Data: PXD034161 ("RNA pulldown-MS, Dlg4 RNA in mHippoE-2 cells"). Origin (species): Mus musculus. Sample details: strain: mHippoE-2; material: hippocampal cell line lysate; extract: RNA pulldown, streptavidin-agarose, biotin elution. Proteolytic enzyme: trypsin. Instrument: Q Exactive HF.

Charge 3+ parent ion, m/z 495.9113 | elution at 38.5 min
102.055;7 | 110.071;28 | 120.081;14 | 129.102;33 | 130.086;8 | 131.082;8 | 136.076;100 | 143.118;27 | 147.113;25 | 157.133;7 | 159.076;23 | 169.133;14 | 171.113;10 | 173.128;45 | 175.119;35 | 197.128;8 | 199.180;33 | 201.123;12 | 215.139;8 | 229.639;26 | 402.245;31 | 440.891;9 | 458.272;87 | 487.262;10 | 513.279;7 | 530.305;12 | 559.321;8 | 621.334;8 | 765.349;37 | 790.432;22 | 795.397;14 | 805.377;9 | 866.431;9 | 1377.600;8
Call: ASSSSSIASSYPVSR (prob. 90%)
Mods: none
Elemental formula: C61H100N18O25
Calculated mass: 1484.7107 Da
Precursor mass error: +0.9 ppm
Matched intensity: 52%
Bonds covered: 6 of 14
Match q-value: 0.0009
From protein: Rho guanine nucleotide exchange factor 17 (Arhgef17, Q80U35)
Residues: 229-243
Species: Mus musculus
Fragment annotation:
* 131.082 = a2
* 136.076 = Y immonium
* 159.076 = b2
* 169.133 = internal PV-CO
* 173.128 = internal SI-CO
* 175.119 = y1
* 197.128 = internal PV
* 201.123 = internal SI
* 229.639 = y4 2+
* 458.272 = y4
* 621.334 = y5
* 795.397 = y7
* 866.431 = y8